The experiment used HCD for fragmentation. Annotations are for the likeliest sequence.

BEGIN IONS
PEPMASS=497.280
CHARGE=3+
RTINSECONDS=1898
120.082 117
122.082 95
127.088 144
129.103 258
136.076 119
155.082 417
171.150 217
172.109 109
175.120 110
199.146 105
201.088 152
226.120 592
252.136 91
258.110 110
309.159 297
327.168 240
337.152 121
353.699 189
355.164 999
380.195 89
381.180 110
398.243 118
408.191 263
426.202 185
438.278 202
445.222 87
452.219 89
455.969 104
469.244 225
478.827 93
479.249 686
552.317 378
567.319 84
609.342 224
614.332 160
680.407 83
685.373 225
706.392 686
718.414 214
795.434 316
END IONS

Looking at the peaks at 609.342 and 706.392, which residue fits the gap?
Peak-to-peak difference 97.050; matches proline (P), residue mass 97.053.

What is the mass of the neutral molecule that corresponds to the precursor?
1488.818 Da, obtained as 3 × (m/z − 1.00728).

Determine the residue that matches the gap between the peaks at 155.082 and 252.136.
A gap of 97.054 fits proline (P), residue mass 97.053.

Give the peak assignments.
m/z 398.243: y4
m/z 552.317: y6
m/z 609.342: y7
m/z 706.392: y8
m/z 353.699: y8++
m/z 155.082: b2
m/z 252.136: b3
m/z 614.332: b7
m/z 685.373: b8
m/z 129.103: y1-H2O
m/z 127.088: a2
m/z 309.159: int(PGPG)

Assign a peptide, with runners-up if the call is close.
GPPPPPAAVPGPGPGPK (almost certain)

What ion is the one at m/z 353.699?
The peak at m/z 353.699 is the ion y8++, which here means the last 8 residues (PGPGPGPK), charge 2+.

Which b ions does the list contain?
b2, b3, b7 and b8.

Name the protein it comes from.
Splicing factor, proline- and glutamine-rich (SFPQ, P23246), residues 183 to 199.

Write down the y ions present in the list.
y4, y6, y7 and y8.